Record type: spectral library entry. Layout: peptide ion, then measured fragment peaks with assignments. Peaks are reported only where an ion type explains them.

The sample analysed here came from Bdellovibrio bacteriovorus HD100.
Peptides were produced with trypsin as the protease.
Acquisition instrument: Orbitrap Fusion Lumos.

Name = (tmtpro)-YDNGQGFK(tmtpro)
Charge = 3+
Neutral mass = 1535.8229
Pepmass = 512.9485
Peak m/z,relative abundance,label
120.080,0.25,imm F
305.215,0.25,cleaved tag
451.321,1.00,y1
468.278,0.29,b1
583.307,0.36,b2
598.390,0.18,y2
655.410,0.40,y3
669.354,0.07,a3
697.347,0.13,b3
736.356,0.06,b4-H2O
754.366,0.23,b4
922.422,0.04,b6-NH3
Confidence: very high

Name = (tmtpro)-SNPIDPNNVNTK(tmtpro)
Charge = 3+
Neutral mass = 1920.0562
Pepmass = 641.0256
Peak m/z,relative abundance,label
212.102,0.15,int. NP
214.118,0.02,int. NV
229.092,0.03,int. NN
305.214,0.05,cleaved tag
326.145,0.25,int. PNN
326.170,0.11,int. PID
327.129,0.05,int. DPN
392.246,0.10,b1
425.213,0.11,int. PNNV
441.171,0.07,int. DPNN
451.319,0.28,y1
478.294,0.05,a2
488.278,0.05,b2-H2O
506.288,0.95,b2
534.356,0.03,y2-H2O
537.300,0.04,y7-NH3(2+)
545.811,0.04,y7(2+)
552.366,0.27,y2
603.339,0.11,b3
648.398,0.11,y3-H2O
649.383,0.13,y3-NH3
666.409,0.68,y3
688.430,0.15,a4
716.424,0.33,b4
748.450,0.02,y4-NH3
765.477,0.12,y4
813.440,0.02,b5-H2O
814.425,0.03,b5-NH3
831.451,1.00,b5
862.492,0.03,y5-NH3
879.519,0.06,y5
1042.545,0.04,b7
1073.588,0.04,y7-NH3
1090.614,0.04,y7
1156.585,0.02,b8
Confidence: very high

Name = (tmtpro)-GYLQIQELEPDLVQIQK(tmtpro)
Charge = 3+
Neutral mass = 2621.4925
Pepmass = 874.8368
Peak m/z,relative abundance,label
213.087,0.23,int. PD
225.123,0.06,int. EL-H2O
227.102,0.05,int. EP
242.149,0.14,int. LQ
243.133,0.09,int. EL
258.108,0.17,int. QE
305.215,0.09,cleaved tag
326.170,0.35,int. PDL
353.181,0.08,int. IQE-H2O
371.191,0.16,int. IQE
425.239,0.11,int. PDLV
451.320,0.59,y1
525.297,0.32,b2
553.297,0.12,int. PDLVQ
561.367,0.08,y2-H2O
562.351,0.22,y2-NH3
579.377,0.73,y2
610.388,0.04,a3
638.383,0.39,b3
692.462,0.38,y3
738.447,0.04,a4
766.441,1.00,b4
802.507,0.05,y4-H2O
803.495,0.15,y4-NH3
820.519,0.30,y4
851.532,0.05,a5
879.525,0.59,b5
919.591,0.11,y5
1007.580,0.21,b6
1032.677,0.04,y6
1136.624,0.30,b7
1244.753,0.28,y8
1249.706,0.15,b8
1378.751,0.28,b9
1379.758,0.29,b9 M+1
Confidence: very high

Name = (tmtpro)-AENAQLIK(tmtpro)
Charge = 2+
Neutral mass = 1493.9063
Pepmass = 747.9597
Peak m/z,relative abundance,label
305.215,0.19,cleaved tag
348.258,0.07,a1
376.251,0.31,b1
451.320,1.00,y1
477.298,0.07,a2
505.294,0.27,b2
564.403,0.43,y2
619.335,0.34,b3
662.377,0.08,a4
677.488,0.28,y3
690.372,0.28,b4
738.956,0.08,p-H2O(2+)
739.447,0.35,p-NH3(2+)
788.523,0.10,y4-NH3
790.439,0.17,a5
801.411,0.06,b5-NH3
805.548,0.24,y4
818.432,0.75,b5
876.582,0.12,y5
903.521,0.15,a6
931.515,0.73,b6
990.631,0.21,y6
1044.598,0.56,b7
1119.665,0.12,y7
Confidence: very high

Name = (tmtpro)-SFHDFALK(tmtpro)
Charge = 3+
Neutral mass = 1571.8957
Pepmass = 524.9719
Peak m/z,relative abundance,label
110.071,0.42,imm H
235.107,0.04,int. DF-CO
253.093,0.06,int. HD
263.102,0.02,int. DF
305.214,0.05,cleaved tag
338.690,0.21,b3(2+)
392.246,0.15,b1
396.204,1.00,b4(2+)
400.161,0.02,int. FHD
451.320,0.28,y1
469.738,0.12,b5(2+)
505.255,0.07,b6(2+)
511.322,0.07,a2
521.305,0.05,b2-H2O
539.314,0.45,b2
564.404,0.24,y2
635.440,0.15,y3
648.378,0.03,a3
676.373,0.03,b3
782.509,0.07,y4
791.396,0.05,b4
897.534,0.05,y5
1009.508,0.02,b6
Confidence: very high